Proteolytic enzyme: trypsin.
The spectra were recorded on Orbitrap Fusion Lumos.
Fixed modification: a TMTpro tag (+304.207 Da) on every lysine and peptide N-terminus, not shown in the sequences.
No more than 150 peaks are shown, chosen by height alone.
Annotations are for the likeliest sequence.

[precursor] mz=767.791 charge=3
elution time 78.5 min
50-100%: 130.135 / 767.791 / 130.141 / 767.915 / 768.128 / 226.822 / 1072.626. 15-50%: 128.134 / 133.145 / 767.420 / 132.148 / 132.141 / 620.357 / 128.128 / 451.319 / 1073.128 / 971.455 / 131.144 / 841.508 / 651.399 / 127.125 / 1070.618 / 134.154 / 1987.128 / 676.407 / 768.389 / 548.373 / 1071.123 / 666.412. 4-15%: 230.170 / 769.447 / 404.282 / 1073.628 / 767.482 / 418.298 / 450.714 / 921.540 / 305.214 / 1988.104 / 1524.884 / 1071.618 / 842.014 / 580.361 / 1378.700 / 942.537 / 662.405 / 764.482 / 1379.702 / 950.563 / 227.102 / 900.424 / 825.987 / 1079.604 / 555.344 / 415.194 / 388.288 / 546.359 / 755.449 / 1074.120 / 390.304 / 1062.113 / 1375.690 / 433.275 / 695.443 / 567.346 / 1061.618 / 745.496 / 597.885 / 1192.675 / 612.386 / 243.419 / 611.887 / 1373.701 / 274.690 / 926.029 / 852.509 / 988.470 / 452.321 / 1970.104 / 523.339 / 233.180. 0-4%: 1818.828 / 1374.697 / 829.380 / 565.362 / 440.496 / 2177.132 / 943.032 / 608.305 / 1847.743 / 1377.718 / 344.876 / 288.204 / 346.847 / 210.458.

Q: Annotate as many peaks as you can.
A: reporter ion at 127.125, reporter ion at 128.128, reporter ion at 128.134, reporter ion at 130.135, reporter ion at 130.141, reporter ion at 131.144, reporter ion at 132.141, reporter ion at 132.148, reporter ion at 133.145, reporter ion at 134.154, intact tag at 305.214, a1 at 390.304, b1 at 418.298, y1 at 451.319, y1 13C at 452.321, b5^2 at 555.344, y2 at 580.361, b6^2 at 611.887, b6^2 13C at 612.386, b3 at 620.357, y3 at 651.399, b7^2 at 676.407, y4 at 764.482, p^3 at 767.791, p^3 13C at 768.128, b8^2 at 769.447, b9^2 at 825.987, y9^2 at 841.508, y9^2 13C at 842.014, b10-H2O^2 at 852.509, b11^2 at 926.029, y11^2 at 942.537, y11^2 13C at 943.032, y5 at 950.563, y6 at 1079.604

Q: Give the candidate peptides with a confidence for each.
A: LSN(+0.98)GKIEWLAEK (confidence 0.99)

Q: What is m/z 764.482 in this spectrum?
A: The ion at m/z 764.482 is y4, corresponding to the last 4 residues (LAEK), charge 1+.

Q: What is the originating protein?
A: Bdellovibrio beta-sandwich domain-containing protein (Bd1859, Q6MLZ4), residues 468 to 479.

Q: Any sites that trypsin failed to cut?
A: The missed-cleavage count is 1, with no cut after K5.